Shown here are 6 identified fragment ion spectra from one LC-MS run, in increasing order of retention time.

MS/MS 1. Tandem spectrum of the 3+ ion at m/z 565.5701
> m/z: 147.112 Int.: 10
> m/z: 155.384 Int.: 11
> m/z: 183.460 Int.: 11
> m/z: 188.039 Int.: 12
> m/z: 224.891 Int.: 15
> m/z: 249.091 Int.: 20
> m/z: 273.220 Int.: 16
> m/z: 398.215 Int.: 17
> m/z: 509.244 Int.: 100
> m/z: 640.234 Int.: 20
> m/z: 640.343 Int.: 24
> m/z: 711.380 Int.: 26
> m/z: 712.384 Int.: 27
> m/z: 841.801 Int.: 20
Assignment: TM(+15.99)ASC(+57.02)C(+57.02)QEALEHNK
Match confidence: fairly high, 90%
Runners-up: none found
Mods: oxidation on M2, carbamidomethylation on C5 and carbamidomethylation on C6; Organism: Bdellovibrio bacteriovorus; Order not fixed by the main ion series: T1-M2, A3-E8, L10-E11, H12-N13
Matched peaks: {"y1": 147.11, "b2": 249.09, "y3": 398.22, "y4-H2O": 509.24, "y5": 640.34, "y6": 711.38}

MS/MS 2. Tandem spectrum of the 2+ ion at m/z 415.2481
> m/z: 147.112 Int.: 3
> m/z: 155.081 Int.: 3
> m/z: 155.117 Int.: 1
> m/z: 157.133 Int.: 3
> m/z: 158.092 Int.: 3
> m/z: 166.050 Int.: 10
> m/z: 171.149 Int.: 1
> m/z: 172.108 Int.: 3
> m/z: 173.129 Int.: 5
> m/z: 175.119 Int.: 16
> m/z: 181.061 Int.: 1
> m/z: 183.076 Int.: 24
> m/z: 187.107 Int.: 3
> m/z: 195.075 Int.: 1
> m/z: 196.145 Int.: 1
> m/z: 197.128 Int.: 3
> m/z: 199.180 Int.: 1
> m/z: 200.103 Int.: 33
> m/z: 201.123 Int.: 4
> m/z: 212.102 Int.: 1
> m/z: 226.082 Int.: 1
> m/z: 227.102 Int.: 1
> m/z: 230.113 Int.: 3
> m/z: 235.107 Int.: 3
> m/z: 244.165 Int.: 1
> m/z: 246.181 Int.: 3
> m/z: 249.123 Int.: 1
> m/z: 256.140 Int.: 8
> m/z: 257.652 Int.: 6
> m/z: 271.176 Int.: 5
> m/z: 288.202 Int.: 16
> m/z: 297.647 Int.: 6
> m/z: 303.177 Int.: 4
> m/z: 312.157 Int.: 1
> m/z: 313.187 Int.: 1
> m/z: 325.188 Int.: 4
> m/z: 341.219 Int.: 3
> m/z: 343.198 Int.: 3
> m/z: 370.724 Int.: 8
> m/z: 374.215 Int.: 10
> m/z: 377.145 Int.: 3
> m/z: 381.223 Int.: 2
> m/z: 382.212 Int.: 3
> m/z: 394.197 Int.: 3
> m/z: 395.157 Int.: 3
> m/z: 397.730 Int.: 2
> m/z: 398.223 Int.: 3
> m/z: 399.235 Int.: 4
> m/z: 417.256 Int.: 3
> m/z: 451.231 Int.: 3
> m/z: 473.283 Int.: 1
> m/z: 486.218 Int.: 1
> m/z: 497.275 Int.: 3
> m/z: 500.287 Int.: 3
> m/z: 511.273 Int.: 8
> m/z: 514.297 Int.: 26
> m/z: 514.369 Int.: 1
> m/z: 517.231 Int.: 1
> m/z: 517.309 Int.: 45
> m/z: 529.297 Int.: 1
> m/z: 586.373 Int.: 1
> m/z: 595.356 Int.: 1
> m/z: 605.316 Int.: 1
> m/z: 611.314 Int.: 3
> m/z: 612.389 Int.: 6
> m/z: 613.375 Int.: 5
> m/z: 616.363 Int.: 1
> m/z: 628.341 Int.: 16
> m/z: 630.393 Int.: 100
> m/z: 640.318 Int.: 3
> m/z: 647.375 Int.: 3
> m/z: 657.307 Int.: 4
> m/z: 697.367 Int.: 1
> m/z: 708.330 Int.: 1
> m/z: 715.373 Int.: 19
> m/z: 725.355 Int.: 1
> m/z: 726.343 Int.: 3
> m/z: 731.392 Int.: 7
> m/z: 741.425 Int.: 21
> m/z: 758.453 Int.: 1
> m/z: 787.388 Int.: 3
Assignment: AQLTQIR
Match confidence: high, 98%
Runners-up: none found
Mods: none; Order not fixed by the main ion series: T4-Q5
Matched peaks: {"y1-NH3": 158.09, "a2": 172.11, "y1": 175.12, "b2-NH3": 183.08, "b2": 200.10, "internal TQ-H2O": 212.10, "internal TQ": 230.11, "y2-NH3": 271.18, "y2": 288.20, "b3": 313.19, "internal QLT-H2O": 325.19, "internal QLT": 343.20, "y6-H2O^2": 370.72, "y3-NH3": 399.24, "y4-NH3": 500.29, "y4": 517.31, "y5": 630.39, "y6-NH3": 741.43, "y6": 758.45}

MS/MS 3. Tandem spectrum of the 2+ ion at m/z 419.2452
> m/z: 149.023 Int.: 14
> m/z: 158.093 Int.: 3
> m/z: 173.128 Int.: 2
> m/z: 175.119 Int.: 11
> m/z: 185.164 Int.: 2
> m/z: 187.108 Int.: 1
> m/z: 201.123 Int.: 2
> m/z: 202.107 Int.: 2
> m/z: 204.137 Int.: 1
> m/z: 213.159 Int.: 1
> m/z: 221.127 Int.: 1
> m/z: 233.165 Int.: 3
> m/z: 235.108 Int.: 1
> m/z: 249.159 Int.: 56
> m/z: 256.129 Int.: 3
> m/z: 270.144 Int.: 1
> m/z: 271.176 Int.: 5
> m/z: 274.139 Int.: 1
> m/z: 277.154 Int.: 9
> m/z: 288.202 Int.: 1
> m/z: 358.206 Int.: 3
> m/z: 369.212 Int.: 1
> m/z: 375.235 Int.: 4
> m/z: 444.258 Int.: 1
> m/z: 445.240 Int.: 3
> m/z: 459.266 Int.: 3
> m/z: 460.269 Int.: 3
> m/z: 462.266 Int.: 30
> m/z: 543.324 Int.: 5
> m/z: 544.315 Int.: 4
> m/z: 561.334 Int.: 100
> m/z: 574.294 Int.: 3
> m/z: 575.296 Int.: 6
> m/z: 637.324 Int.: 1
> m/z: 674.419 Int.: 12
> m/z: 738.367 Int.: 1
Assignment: YIVSSLR
Match confidence: high, 98%
Runners-up: none found
Mods: none; Order not fixed by the main ion series: none
Matched peaks: {"y1-NH3": 158.09, "internal SL-CO": 173.13, "y1": 175.12, "internal IV-CO": 185.16, "internal VS": 187.11, "internal SL": 201.12, "internal IV": 213.16, "a2": 249.16, "internal VSS-H2O": 256.13, "y2-NH3": 271.18, "internal VSS": 274.14, "b2": 277.15, "y2": 288.20, "y3": 375.24, "y4-H2O": 444.26, "b4-H2O": 445.24, "y4": 462.27, "y5-H2O": 543.32, "y5": 561.33, "y6": 674.42}

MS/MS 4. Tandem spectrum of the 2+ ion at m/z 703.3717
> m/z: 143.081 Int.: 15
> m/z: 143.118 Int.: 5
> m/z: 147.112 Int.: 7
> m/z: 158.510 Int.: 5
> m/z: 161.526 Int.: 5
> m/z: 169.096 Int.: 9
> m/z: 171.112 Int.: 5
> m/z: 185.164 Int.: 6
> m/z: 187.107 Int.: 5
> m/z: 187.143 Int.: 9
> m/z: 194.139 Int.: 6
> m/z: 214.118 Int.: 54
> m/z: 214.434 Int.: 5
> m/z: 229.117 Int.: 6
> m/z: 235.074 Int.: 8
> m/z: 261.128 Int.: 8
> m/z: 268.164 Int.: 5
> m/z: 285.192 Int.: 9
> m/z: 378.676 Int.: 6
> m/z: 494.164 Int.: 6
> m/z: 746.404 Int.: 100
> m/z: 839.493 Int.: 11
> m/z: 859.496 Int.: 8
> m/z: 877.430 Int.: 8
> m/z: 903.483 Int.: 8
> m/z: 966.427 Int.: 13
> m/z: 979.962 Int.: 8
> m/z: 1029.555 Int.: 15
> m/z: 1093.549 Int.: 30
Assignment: AAAVSM(+15.99)IPTTTGAAK
Match confidence: fairly high, 90%
Runners-up: none found
Mods: oxidation on M6; Order not fixed by the main ion series: S5-I7, P8-A14
Matched peaks: {"b2": 143.08, "internal AV-CO": 143.12, "y1": 147.11, "internal VS-H2O": 169.10, "internal AV": 171.11, "internal VS": 187.11, "b3": 214.12, "internal SM(+15.99)": 235.07, "internal M(+15.99)I": 261.13, "y8": 746.40, "y11-CH4SO": 1029.56, "y11": 1093.55}

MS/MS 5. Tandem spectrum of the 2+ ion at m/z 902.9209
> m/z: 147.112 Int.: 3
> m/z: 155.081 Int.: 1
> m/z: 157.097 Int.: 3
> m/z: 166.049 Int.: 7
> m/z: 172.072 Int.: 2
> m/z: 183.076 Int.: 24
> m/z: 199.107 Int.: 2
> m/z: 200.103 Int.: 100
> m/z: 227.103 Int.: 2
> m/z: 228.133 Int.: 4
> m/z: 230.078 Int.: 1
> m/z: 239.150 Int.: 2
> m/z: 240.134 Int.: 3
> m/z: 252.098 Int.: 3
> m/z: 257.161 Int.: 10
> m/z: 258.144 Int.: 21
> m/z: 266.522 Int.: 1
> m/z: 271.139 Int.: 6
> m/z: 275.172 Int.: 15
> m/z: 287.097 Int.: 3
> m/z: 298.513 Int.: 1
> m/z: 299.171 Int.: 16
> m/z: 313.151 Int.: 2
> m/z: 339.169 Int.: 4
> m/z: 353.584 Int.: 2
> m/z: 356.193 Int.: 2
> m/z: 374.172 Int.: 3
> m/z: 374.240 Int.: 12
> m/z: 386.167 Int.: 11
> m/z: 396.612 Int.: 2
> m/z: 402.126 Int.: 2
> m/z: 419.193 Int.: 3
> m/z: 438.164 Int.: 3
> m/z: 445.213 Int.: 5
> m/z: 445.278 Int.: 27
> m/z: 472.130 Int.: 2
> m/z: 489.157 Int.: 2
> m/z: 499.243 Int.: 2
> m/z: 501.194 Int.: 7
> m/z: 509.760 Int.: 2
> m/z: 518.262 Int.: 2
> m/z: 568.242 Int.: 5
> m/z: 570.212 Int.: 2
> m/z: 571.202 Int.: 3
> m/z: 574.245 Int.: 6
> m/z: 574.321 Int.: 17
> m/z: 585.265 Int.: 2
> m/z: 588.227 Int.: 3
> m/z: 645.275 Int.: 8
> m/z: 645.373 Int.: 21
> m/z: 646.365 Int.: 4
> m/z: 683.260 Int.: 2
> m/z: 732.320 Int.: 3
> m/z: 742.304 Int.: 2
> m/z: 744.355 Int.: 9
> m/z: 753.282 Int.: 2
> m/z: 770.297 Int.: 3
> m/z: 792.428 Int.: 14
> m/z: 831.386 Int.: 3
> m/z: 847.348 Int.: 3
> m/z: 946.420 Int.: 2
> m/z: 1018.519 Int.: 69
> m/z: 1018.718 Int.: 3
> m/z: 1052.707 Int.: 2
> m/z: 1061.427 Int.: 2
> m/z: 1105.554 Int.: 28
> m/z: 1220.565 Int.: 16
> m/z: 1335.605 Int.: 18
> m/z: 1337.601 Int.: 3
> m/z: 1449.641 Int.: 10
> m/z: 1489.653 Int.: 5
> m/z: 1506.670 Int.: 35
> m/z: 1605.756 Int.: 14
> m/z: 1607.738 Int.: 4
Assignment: AQVGNDDSPEFAEAVQK
Match confidence: high, 99%
Runners-up: none found
Mods: none; Organism: Bdellovibrio bacteriovorus; Order not fixed by the main ion series: A1-Q2, P9-E10, F11-A12
Matched peaks: {"y1": 147.11, "internal VG": 157.10, "internal GN": 172.07, "b2-NH3": 183.08, "internal PE-CO": 199.11, "b2": 200.10, "internal PE": 227.10, "internal QV": 228.13, "internal ND": 230.08, "y2-H2O": 257.16, "y2-NH3": 258.14, "internal VGN": 271.14, "y2": 275.17, "internal GND": 287.10, "b3": 299.17, "b4-NH3": 339.17, "b4": 356.19, "internal PEF": 374.17, "y3": 374.24, "internal VGND": 386.17, "internal GNDD": 402.13, "internal FAEA": 419.19, "y4": 445.28, "y9^2": 509.76, "b6-NH3": 568.24, "y5": 574.32, "b6": 585.27, "b7-NH3": 683.26, "b8-NH3": 770.30, "y7": 792.43, "y9": 1018.52, "y10": 1105.55, "y11": 1220.57, "y12": 1335.61, "y13": 1449.64, "y14-NH3": 1489.65, "y14": 1506.67, "y15": 1605.76}

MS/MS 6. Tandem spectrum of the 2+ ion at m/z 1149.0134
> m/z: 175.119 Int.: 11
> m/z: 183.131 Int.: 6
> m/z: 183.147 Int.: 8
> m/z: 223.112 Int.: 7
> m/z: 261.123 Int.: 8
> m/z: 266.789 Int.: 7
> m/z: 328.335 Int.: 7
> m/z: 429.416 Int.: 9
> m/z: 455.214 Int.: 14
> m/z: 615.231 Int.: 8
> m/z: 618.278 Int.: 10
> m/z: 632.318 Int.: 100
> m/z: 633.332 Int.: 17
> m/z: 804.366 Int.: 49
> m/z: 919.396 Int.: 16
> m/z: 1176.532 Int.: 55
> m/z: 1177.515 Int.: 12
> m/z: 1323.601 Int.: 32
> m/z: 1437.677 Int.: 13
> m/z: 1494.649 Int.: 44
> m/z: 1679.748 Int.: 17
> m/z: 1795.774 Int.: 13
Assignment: YPLEDGQGNFGSIDGDSPAAMR
Match confidence: fairly high, 90%
Runners-up: none found
Mods: none; Organism: Bdellovibrio bacteriovorus; Order not fixed by the main ion series: Y1-P2, L3-D5, G6-N9, G11-I13, G15-D16, S17-M21
Matched peaks: {"y1": 175.12, "b2": 261.12, "internal PLED": 455.21, "b5": 618.28, "y6": 632.32, "y8": 804.37, "y9": 919.40, "y12": 1176.53, "y13": 1323.60, "y17": 1679.75}

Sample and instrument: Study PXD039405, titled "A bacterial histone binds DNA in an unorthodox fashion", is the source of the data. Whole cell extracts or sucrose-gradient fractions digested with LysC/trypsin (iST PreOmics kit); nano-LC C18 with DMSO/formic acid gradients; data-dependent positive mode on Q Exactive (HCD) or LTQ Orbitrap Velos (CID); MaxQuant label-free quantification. Sample details: organism: Bdellovibrio bacteriovorus; material: cells; extract: whole cell extract; method: Q Exactive, HCD, 120 min gradient. Protease for the digest: trypsin. Fragmentation used: HCD.